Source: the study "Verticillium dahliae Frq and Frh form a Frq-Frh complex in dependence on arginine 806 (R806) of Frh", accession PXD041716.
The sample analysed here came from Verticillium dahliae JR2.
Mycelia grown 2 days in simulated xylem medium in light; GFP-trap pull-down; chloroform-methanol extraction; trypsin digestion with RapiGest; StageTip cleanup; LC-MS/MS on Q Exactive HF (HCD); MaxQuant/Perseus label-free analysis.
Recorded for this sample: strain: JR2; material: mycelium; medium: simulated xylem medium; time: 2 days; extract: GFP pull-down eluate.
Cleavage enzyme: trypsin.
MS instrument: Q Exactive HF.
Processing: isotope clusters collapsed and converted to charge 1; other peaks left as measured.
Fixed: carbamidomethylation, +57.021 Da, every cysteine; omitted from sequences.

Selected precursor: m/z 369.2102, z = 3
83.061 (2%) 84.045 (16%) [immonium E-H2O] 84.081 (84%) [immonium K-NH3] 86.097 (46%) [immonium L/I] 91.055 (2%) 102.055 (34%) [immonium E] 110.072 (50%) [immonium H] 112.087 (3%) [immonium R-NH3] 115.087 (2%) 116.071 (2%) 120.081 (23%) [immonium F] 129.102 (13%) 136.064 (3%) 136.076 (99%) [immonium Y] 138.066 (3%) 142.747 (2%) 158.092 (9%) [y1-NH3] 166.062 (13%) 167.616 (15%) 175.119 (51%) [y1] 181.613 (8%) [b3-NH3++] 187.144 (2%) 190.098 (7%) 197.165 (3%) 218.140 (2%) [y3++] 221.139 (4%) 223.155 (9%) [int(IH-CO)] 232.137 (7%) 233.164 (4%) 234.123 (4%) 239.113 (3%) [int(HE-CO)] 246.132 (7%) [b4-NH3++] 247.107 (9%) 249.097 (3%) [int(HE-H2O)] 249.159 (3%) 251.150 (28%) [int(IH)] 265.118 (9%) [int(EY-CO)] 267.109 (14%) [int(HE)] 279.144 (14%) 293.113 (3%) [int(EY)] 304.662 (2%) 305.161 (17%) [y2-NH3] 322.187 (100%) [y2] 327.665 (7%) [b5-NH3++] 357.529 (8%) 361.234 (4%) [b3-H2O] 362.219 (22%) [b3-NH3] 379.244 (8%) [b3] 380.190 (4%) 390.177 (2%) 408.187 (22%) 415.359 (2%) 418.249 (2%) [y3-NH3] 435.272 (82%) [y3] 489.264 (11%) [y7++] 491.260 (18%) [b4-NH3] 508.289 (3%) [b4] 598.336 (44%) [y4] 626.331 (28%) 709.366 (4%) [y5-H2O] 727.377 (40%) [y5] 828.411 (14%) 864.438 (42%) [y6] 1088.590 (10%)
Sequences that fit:
1. KIHEYLFR	99%
Modified residues: none
Elemental formula: C53H80N14O12
Precursor error: +0.7 ppm
Matched intensity: 81%
Cleavages seen: 7 of 7
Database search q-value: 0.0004
Protein match: Plectin/eS10 N-terminal domain-containing protein (BJF96_g213, A0A2J8EG86)
Location: 10-17
Protein's organism: Verticillium dahliae
Precursor neutral mass: 1104.609 Da